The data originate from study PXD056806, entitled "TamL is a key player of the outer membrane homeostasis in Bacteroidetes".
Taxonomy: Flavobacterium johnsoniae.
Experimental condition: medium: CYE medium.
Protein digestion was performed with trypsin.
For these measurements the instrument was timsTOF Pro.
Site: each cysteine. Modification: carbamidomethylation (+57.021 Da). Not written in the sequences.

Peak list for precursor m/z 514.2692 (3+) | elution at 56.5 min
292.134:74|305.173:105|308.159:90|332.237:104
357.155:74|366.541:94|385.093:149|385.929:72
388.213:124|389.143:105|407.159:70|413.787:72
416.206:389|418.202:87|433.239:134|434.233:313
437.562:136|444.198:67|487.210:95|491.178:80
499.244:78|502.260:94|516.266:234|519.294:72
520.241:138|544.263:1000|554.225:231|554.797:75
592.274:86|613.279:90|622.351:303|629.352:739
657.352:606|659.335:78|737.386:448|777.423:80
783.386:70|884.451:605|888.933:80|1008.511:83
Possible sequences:
- RMQQLFDYQIAK	90%
PTMs: none | Formula: C69H109N19O19S | Theoretical neutral mass: 1539.7868 Da | Error: -0.7 ppm | Backbone bonds with an ion: 5 of 11 | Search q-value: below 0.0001 | Organism: Flavobacterium johnsoniae | Precursor neutral mass: 1539.786 Da
Fragment matches: 388.21 = a3; 407.16 = internal-DYQ; 416.21 = b3; 520.24 = internal-DYQI; 544.26 = b4; 554.23 = internal-FDYQ; 554.80 = y9-NH3 2+; 622.35 = y5; 629.35 = a5; 657.35 = b5; 737.39 = y6; 884.45 = y7